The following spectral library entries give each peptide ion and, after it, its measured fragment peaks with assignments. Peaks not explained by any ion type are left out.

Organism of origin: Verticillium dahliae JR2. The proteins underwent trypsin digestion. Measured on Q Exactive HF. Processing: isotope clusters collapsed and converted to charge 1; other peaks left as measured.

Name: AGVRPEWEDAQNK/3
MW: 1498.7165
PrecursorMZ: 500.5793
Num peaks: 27
129.066 13 b2
129.102 62 y1-H2O
130.087 14 y1-NH3
147.113 17 y1
159.092 83 imm W
199.108 5 int. PE-CO
200.103 4 int. AQ
227.103 4 int. PE
244.129 6 y2-NH3
254.161 5 int. RP
261.156 56 y2
313.197 6 int. GVR
315.130 9 int. DAQ
371.202 7 y3-H2O
372.188 21 y3-NH3
384.235 18 b4
389.214 7 y3
398.705 4 b7++
460.250 35 y4
575.276 63 y5
582.336 21 a6
610.331 100 b6
636.801 5 y10++
686.312 7 y6-H2O
704.321 19 y6
796.406 42 b7
1428.680 11 y12
Probability correct: 99%